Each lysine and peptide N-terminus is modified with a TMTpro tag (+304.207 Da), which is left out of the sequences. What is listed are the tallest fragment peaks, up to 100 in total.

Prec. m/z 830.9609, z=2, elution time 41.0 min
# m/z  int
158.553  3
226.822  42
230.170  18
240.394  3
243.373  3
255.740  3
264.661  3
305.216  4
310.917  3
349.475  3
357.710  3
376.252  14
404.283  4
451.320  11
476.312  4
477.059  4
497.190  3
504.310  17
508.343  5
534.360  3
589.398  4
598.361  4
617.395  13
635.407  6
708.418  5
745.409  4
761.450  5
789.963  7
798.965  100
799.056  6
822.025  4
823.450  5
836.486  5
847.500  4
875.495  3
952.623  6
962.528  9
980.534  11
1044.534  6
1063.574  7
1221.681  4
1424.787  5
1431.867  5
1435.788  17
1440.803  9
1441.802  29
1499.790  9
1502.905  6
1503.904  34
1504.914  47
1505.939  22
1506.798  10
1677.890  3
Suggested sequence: AQLGSNSTM(ox)K, 99%
Explained intensity: 41% | Bond coverage: 8 of 9 | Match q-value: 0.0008 | Order taken from the database: G4-S5
Fragment annotation: {"y1": 451.320, "y2": 598.361, "y7": 1044.534, "b1": 376.252, "b2": 504.310, "b3": 617.395, "b5": 761.450, "b6": 875.495, "b7": 962.528, "b8": 1063.574, "y2-CH4SO": 534.360, "y3-CH4SO": 635.407, "y5-CH4SO": 836.486, "y7-CH4SO": 980.534, "y9-CH4SO": 1221.681, "a2": 476.312, "a3": 589.398, "a6": 847.500, "prec-CH4SO++": 798.965, "intact tag": 305.216}

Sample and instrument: The peptides come from proteins digested with trypsin. The data come from Orbitrap Fusion Lumos.